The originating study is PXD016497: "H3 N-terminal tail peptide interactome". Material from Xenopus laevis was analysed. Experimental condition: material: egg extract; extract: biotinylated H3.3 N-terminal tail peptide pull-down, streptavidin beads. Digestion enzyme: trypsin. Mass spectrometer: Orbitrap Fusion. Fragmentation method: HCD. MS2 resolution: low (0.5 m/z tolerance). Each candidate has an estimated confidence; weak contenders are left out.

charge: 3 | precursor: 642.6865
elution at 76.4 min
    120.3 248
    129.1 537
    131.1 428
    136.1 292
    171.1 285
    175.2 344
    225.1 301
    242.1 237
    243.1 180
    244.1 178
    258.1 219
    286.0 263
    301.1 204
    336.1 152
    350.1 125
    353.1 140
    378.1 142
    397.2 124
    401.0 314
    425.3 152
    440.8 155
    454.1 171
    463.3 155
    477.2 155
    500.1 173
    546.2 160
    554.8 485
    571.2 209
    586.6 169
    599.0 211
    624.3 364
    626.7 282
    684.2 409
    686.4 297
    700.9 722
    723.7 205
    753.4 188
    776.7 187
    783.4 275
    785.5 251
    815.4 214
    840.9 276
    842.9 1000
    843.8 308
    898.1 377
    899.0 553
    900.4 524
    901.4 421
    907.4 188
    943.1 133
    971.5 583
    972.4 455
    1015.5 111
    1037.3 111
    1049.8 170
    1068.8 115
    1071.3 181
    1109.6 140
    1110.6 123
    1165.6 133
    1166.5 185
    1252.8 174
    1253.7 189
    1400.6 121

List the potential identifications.
IQDGLFSGHASEALVLLR
Probability: 0.99

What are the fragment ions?
y1 +R	175.2
y3 +LL	401.0
y4 +V	500.1
y6 +AL	684.2
y8 +SE	900.4
y9 +A	971.5
y10^2 +H	554.8
y11 +G	1165.6
y12 +S	1252.8
y12^2	626.7
y13^2 +F	700.9
y15^2 +GL	785.5
y16^2 +D	842.9
y17^2 +Q	907.4
b2 +IQ	242.1
y9 iso1	972.4